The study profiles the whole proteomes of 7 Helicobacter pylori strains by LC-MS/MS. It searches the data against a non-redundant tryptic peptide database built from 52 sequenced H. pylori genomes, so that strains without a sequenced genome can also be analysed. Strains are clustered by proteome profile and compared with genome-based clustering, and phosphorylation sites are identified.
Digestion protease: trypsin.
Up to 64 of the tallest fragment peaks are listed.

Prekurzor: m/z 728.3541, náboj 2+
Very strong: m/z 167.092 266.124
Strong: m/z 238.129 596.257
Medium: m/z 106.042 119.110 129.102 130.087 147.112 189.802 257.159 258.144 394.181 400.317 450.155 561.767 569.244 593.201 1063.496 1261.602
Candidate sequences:
- (+57.02)-HAQMALEQSQQK	unlikely, 20%
- H(+57.02)AQMALEQSQQK	unlikely, 20%
- none of these	possible, 60%
Same sequence; the site is what is uncertain.
Observed mass: 1454.694 Da
Peaks accounted for (best match): 129.102 -> y1-H2O | 130.087 -> y1-NH3 | 147.112 -> y1 | 167.092 -> a1 | 238.129 -> a2 | 257.159 -> y2-H2O | 258.144 -> y2-NH3 | 266.124 -> b2 | 394.181 -> b3 | 596.257 -> b5 | 1261.602 -> y11